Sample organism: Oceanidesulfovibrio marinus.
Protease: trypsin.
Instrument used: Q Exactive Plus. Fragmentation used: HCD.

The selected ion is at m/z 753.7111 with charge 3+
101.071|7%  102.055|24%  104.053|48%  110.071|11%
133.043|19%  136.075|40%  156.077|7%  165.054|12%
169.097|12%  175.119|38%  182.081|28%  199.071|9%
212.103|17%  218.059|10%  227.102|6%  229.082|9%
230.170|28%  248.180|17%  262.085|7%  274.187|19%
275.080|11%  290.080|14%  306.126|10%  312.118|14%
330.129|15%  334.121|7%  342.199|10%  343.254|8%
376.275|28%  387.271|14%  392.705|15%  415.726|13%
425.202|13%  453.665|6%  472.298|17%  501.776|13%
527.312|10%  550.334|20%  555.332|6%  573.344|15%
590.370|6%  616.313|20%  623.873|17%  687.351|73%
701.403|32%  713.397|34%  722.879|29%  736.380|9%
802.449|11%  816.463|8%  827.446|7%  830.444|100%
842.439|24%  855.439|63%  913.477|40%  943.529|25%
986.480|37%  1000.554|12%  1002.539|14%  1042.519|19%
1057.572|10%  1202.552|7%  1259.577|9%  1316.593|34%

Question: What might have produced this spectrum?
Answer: (+229.16)-IETQEIGGC(+57.02)EAEYYIVR (0.99)

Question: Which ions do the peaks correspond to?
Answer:
b5+ 830.444
y7+ 913.477
imm. Y 136.075
y1+ 175.119
y5+ 713.397
y11+ 1316.593
b4+ 701.403
cleaved tag 230.170
b6+ 943.529
y6+ 842.439
imm. E 102.055
y4+ 550.334
imm. C(cam) 133.043
y2+ 274.187
y8+ 1042.519
b2+ 472.298
b3+ 573.344
EAE internal 330.129
EAE-H2O internal 312.118
y3+ 387.271
C(+57.02)E internal 290.080
b7+ 1000.554
GGC(+57.02) internal 275.080
a5+ 802.449
GC(+57.02) internal 218.059
b8+ 1057.572
y10+ 1259.577
b1+ 343.254
imm. Q 101.071
C(+57.02)E-CO internal 262.085
y9+ 1202.552
b3-H2O+ 555.332